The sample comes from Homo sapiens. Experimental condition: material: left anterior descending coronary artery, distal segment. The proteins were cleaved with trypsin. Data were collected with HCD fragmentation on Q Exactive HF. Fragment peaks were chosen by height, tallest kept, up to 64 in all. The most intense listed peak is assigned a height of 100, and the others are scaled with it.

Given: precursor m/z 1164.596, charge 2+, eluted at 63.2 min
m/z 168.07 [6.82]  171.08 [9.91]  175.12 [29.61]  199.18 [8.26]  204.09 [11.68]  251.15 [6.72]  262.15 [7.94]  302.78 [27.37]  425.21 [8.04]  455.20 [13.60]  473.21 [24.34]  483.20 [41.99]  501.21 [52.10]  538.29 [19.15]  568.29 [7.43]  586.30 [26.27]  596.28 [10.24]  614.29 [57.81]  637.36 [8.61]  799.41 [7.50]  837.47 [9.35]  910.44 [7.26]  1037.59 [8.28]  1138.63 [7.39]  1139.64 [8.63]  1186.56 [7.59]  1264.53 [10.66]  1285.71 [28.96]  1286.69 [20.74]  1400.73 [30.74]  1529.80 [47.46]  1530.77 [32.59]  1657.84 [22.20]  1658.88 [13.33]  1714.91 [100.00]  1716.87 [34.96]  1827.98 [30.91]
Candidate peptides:
#1 EFSHLGKEDFTSLSLVLYSR, firm, 99%
PTMs: none | Elemental formula: C106H162N26O33 | Theoretical neutral mass: 2327.1798 Da | Bonds covered: 13 of 19 | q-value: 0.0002 | Protein match: Vitamin D-binding protein (GC, P02774) | Location: 31-50
Fragment ions:
* 175.12 = y1
* 262.15 = y2
* 425.21 = y3
* 538.29 = y4
* 637.36 = y5
* 837.47 = y7
* 1037.59 = y9
* 1138.63 = y10
* 1285.71 = y11
* 1400.73 = y12
* 1529.80 = y13
* 1714.91 = y15
* 1827.98 = y16
* 501.21 = b4
* 614.29 = b5
* 799.41 = b7
* 483.20 = b4-18
* 596.28 = b5-18
* 910.44 = b8-18
* 473.21 = a4
* 586.30 = a5
* 251.15 = HL internal
* 1139.64 = y10 M+1